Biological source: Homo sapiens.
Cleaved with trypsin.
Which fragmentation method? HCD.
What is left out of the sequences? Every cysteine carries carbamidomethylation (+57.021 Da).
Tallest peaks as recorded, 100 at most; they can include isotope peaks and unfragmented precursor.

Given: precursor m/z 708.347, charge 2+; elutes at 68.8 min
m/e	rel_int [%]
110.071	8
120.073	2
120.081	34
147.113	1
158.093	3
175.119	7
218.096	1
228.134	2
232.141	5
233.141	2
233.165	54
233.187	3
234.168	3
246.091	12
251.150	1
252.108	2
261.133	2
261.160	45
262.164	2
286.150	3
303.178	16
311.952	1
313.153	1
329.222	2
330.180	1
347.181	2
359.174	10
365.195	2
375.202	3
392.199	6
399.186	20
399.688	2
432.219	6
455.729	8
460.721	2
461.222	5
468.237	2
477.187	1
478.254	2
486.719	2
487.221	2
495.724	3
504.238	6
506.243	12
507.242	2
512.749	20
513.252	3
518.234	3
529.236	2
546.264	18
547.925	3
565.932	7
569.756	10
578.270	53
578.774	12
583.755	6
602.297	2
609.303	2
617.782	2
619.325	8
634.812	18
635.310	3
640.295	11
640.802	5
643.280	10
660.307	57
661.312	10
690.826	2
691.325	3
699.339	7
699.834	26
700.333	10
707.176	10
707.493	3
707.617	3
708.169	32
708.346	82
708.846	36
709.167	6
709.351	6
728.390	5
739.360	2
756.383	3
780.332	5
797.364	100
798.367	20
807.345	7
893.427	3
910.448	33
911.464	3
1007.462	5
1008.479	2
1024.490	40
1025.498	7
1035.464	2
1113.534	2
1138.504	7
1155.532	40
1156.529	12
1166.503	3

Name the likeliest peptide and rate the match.
FLMNLHNNEAGR
How sure: 0.99

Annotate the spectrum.
175.119 is y1 +R, 232.141 is y2 +G, 303.178 is y3 +A, 432.219 is y4 +E, 546.264 is y5 +N, 660.307 is y6 +N, 797.364 is y7 +H, 399.186 is y7²⁺, 910.448 is y8 +L, 455.729 is y8²⁺, 1024.490 is y9 +N, 512.749 is y9²⁺, 1155.532 is y10 +M, 578.270 is y10²⁺, 634.812 is y11²⁺ +L, 261.160 is b2 +FL, 392.199 is b3 +M, 506.243 is b4 +N, 619.325 is b5 +L, 756.383 is b6 +H, 158.093 is y1-NH3, 286.150 is y3-NH3, 529.236 is y5-NH3, 643.280 is y6-NH3, 780.332 is y7-NH3, 893.427 is y8-NH3, 1007.462 is y9-NH3, 504.238 is y9-NH3²⁺, 1138.504 is y10-NH3, 569.756 is y10-NH3²⁺, 602.297 is b5-NH3, 739.360 is b6-NH3, 233.165 is a2, 728.390 is a6, 699.339 is p-H2O²⁺, 699.834 is p-NH3²⁺, 708.346 is p²⁺, 218.096 is int. MN-CO, 228.134 is int. NL, 246.091 is int. MN, 251.150 is int. LH, 252.108 is int. HN, 359.174 is int. LMN, 365.195 is int. NLH, 110.071 is H immonium, 120.081 is F immonium, 234.168 is a2+i, 262.164 is b2+i, 399.688 is y7²⁺+i, 507.242 is b4+i, 513.252 is y9²⁺+i, 578.774 is y10²⁺+i, 635.310 is y11²⁺+i, 661.312 is y6+i, 700.333 is p-NH3²⁺+i, 708.846 is p²⁺+i, 709.351 is p²⁺+2i, 798.367 is y7+i, 1025.498 is y9+i, 1156.529 is y10+i

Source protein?
Proto-oncogene Wnt-1 (WNT1, P04628), residues 196 to 207.